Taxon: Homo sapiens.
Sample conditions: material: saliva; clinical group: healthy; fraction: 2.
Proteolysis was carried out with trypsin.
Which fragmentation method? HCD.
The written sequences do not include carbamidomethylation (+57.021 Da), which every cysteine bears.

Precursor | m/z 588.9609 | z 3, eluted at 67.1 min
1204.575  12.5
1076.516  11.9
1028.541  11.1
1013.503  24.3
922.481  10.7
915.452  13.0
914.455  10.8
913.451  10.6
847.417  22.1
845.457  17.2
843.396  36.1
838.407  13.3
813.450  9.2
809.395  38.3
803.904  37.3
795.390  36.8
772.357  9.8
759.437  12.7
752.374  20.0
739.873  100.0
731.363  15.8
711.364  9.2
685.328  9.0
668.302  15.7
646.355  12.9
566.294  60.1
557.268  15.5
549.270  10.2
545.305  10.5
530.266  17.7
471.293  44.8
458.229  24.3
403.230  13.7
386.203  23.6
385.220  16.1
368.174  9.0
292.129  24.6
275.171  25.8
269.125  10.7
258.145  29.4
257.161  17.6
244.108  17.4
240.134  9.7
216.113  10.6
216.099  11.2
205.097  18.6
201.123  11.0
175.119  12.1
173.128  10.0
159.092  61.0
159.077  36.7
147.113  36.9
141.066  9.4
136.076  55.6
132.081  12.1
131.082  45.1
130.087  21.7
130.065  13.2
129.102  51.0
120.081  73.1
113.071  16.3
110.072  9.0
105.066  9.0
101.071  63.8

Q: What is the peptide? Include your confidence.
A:
  ASQGIRN[Deamidated]DLGWYQQK (prob. 99%)

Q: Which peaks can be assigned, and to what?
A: 739.87 y12++, 101.07 imm. Q, 159.09 imm. W, 566.29 y4, 136.08 imm. Y, 129.10 y1-H2O, 131.08 a2, 809.40 y6, 803.90 y13++, 147.11 y1, 795.39 y13-NH3++, 159.08 b2, 843.40 b8, 258.15 y2-NH3, 275.17 y2, 292.13 internal YQ, 1013.50 b10, 386.20 y3-NH3, 847.42 y14++, 130.09 y1-NH3, 752.37 y5, 257.16 y2-H2O, 244.11 internal GW, 385.22 y3-H2O, 731.36 y12-NH3++, 403.23 y3, 838.41 y14-H2O++, 216.10 internal SQ, 269.13 b3-H2O, 922.48 y7, 216.11 internal GW-CO, 549.27 y4-NH3, 141.07 b2-H2O, 711.36 y11++, 368.17 y5-NH3++

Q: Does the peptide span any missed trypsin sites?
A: Missed cleavages: 1; C-terminal to R6.

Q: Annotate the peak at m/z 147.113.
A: You are looking at y1 at m/z 147.113, which corresponds to the last residue (K), charge 1+.

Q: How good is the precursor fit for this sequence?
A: That is an error of +1.0 ppm, since the calculated m/z is 588.9603.

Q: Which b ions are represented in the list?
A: b2, b8 and b10.